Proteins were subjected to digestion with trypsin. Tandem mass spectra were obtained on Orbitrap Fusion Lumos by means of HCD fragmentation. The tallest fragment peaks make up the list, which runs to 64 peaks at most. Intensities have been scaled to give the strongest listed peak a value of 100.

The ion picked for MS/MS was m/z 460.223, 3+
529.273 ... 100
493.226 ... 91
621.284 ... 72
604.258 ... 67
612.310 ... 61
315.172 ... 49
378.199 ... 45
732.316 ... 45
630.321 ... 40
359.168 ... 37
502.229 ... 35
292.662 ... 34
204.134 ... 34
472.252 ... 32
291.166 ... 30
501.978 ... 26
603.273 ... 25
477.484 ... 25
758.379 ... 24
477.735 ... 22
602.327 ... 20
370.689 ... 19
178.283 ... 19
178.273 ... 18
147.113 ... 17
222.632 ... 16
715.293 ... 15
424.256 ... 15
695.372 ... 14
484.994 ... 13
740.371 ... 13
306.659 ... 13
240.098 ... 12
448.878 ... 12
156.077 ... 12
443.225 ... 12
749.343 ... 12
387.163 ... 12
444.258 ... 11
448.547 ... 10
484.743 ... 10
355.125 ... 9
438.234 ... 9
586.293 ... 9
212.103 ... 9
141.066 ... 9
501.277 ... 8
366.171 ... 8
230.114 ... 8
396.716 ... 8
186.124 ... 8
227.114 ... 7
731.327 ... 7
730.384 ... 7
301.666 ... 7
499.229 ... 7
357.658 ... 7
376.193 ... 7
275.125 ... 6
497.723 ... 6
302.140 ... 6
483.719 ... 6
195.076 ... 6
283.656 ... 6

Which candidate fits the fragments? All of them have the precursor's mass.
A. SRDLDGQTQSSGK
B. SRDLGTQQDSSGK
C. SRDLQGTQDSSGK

B, SRDLGTQQDSSGK.

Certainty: near certain, 99%
Assigned peaks: 147.11 -> y1 +K, 204.13 -> y2 +G, 291.17 -> y3 +S, 378.20 -> y4 +S, 493.23 -> y5 +D, 621.28 -> y6 +Q, 749.34 -> y7 +Q, 359.17 -> b3 +SRD, 472.25 -> b4 +L, 529.27 -> b5 +G, 630.32 -> b6 +T, 758.38 -> b7 +Q, 186.12 -> y2-H2O, 603.27 -> y6-H2O, 604.26 -> y6-NH3, 302.14 -> y6-H2O++, 731.33 -> y7-H2O, 732.32 -> y7-NH3, 366.17 -> y7-H2O++, 227.11 -> b2-NH3, 612.31 -> b6-H2O, 306.66 -> b6-H2O++, 740.37 -> b7-H2O, 370.69 -> b7-H2O++, 444.26 -> a4, 501.28 -> a5, 602.33 -> a6, 730.38 -> a7, 212.10 -> internal TQ-H2O, 230.11 -> internal TQ